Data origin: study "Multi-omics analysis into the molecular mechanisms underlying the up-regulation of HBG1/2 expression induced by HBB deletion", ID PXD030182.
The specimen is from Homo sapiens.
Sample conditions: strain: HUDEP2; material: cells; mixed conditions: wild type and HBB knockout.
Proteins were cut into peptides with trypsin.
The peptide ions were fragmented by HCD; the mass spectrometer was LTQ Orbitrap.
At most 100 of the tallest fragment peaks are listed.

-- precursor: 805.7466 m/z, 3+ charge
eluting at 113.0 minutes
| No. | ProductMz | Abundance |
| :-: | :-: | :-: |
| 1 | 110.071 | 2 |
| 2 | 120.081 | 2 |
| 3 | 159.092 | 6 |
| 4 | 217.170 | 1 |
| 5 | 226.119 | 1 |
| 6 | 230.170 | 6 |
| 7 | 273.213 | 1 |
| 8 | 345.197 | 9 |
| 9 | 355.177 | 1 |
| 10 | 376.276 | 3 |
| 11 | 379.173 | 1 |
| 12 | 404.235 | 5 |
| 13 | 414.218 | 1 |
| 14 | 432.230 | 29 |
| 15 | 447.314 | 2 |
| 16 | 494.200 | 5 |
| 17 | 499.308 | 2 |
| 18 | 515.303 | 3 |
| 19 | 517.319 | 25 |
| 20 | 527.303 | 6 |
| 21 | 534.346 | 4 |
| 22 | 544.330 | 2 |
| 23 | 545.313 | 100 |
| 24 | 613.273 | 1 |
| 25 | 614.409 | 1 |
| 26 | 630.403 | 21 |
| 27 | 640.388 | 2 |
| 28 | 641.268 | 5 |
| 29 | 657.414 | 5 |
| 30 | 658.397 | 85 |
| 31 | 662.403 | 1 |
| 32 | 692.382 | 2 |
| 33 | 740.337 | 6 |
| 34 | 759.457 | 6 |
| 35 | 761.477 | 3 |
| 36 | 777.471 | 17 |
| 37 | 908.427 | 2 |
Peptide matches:
1. (+42.01)-AQHDFVPAWLNFSTPQSAK(+229.16), probability 0.99
Elemental formula: C109[13C]4H164N27[15N]O31; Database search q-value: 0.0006; Species: Homo sapiens; Precursor neutral mass: 2414.218 Da; Residues the ladder does not order: A1-H3, P7-A8, W9-T14
Annotation: y3-17 517.319 | b6 740.337 | cleaved tag 230.170 | Imm-W 159.092 | y5 759.457 | b5 641.268 | b4 494.200 | y3 534.346 | y1 376.276 | Imm-F 120.081 | b8 908.427 | Imm-H 110.071 | y2 447.314 | a5 613.273 | y4 662.403 | b3 379.173